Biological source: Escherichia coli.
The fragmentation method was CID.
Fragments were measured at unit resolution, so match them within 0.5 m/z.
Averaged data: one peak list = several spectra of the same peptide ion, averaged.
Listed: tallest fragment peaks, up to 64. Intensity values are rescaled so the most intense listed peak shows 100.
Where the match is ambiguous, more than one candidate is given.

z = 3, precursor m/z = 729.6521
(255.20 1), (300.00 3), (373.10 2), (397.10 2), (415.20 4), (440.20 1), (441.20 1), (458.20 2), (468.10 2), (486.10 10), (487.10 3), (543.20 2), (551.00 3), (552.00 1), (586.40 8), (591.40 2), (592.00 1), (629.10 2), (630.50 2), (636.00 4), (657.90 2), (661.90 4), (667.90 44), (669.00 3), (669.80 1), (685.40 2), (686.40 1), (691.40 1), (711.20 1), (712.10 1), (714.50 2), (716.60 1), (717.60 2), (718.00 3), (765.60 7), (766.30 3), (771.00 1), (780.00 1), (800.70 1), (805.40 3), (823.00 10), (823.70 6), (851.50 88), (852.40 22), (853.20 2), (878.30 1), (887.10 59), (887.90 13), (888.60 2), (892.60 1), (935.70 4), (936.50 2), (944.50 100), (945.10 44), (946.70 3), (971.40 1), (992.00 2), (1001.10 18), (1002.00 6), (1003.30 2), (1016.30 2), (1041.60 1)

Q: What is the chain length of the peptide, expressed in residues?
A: Length: 19 residues.

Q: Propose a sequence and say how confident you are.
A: DALDAGDC[Carbamidomethyl]VVAEWRPMNMH
Confidence: near certain
Also possible: none close

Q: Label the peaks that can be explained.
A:
300.00,b3
415.20,b4
468.10,b5-H2O
486.10,b5
487.10,b5 13C
586.40,y9 2+
629.10,y5
636.00,y10 2+
667.90,y17 3+
765.60,y12 2+
823.00,y13 2+
851.50,y14 2+
887.10,y15 2+
944.50,y16 2+
1001.10,y17 2+

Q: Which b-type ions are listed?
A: b3, b4 and b5.